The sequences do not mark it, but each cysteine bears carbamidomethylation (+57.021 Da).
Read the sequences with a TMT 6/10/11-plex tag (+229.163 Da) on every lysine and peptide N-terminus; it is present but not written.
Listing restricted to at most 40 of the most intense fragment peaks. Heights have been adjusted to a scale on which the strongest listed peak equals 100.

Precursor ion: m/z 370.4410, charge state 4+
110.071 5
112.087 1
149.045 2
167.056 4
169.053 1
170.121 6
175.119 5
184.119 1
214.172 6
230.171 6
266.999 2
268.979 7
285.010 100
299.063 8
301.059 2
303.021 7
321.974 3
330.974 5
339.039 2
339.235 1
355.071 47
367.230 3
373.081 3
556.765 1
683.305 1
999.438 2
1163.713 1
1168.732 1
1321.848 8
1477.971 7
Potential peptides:
#1 HLCRPCHNR 0.90
Formula: C57[13C]4H100N23[15N]O15S2
Calculated mass: 1477.7346 Da
Share of listed intensity explained: 11%
Stretches of unproven order: C3-R4, P5-N8
Interpreted peaks: 110.071 -> imm. H | 112.087 -> imm. R-NH3 | 175.119 -> y1 | 184.119 -> b1++ | 230.171 -> intact tag | 339.235 -> a1 | 367.230 -> b1 | 556.765 -> y8++ | 683.305 -> y5 | 999.438 -> y7

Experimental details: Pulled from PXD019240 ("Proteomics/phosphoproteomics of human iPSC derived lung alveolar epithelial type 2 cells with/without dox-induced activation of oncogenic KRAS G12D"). The material is from Homo sapiens. Sample details: strain: iPSC line with NKX2-1 GFP and SFTPC tdTomato reporters; material: iPSC-derived alveolar epithelial type 2 cells; genotype: doxycycline-inducible KRAS G12D in AAVS1; extract: whole proteome; tmt mix: doxycycline vs vehicle. The protein sample was treated with trypsin for digestion. Recorded on Q Exactive HF-X. Peaks come from MaxQuant's processed lists, in which most multiply charged fragments are given as 1+.